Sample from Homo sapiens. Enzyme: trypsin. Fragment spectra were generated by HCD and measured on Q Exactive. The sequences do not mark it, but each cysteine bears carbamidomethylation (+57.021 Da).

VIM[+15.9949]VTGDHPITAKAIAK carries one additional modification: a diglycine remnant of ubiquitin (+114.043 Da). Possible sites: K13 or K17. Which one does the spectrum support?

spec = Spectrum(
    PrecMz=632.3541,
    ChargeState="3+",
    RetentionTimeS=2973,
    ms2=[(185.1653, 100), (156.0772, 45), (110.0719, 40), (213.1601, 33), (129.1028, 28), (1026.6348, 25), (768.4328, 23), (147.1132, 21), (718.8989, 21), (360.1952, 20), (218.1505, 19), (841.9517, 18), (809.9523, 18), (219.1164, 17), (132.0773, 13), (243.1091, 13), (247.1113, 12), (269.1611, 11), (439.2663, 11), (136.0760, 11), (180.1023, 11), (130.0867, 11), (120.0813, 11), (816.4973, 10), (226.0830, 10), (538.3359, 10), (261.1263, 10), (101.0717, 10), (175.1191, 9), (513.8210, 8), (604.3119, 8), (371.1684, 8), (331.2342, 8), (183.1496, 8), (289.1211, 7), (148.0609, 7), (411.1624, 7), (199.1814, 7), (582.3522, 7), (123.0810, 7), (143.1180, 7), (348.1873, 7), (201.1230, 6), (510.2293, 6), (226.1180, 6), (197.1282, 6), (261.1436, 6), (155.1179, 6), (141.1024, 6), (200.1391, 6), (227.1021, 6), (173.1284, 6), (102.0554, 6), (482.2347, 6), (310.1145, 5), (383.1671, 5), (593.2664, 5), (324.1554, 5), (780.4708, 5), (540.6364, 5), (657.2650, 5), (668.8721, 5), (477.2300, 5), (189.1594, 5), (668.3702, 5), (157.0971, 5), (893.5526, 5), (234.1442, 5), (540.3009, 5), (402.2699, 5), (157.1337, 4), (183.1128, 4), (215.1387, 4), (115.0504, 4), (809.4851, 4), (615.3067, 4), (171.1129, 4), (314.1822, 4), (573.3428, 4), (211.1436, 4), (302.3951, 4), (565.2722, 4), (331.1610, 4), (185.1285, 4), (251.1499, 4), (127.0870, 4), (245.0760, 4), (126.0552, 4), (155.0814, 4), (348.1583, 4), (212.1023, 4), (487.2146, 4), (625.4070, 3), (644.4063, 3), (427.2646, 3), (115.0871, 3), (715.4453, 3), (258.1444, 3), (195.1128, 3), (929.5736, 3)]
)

On the basis of y1 at 147.1132, y2 at 218.1505 and y3 at 331.2342, the site that fits is K13, not K17. The site of modification is K13; the peptide is VIM[+15.9949]VTGDHPITAK[+114.0429]AIAK.

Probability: 99%
Interpreted peaks: 110.0719 [imm(H)], 129.1028 [y1-18], 130.0867 [y1-17], 147.1132 [y1], 157.1337 [internal AI-28], 183.1496 [internal PI-28], 185.1285 [internal AI], 185.1653 [a2], 197.1282 [internal IT-18], 200.1391 [y2-18], 201.1230 [y2-17], 211.1436 [internal PI], 213.1601 [b2], 215.1387 [internal IT], 218.1505 [y2], 219.1164 [internal M[+15.9949]V-28], 247.1113 [internal M[+15.9949]V], 258.1444 [internal VTG], 261.1263 [internal IM[+15.9949]], 310.1145 [internal GDH], 314.1822 [internal AK[+114.0429]], 331.2342 [y3], 348.1583 [internal M[+15.9949]VT], 360.1952 [b3], 402.2699 [y4], 411.1624 [internal TGDH], 427.2646 [internal K[+114.0429]AI], 513.8210 [y9^2+], 573.3428 [y10-18^2+], 582.3522 [y10^2+], 644.4063 [y5], 668.3702 [y12^2+], 668.8721 [y12^2+ isotope], 715.4453 [y6], 718.8989 [y13^2+], 768.4328 [y14^2+], 809.9523 [y15-64^2+], 816.4973 [y7], 841.9517 [y15^2+], 929.5736 [y8], 1026.6348 [y9]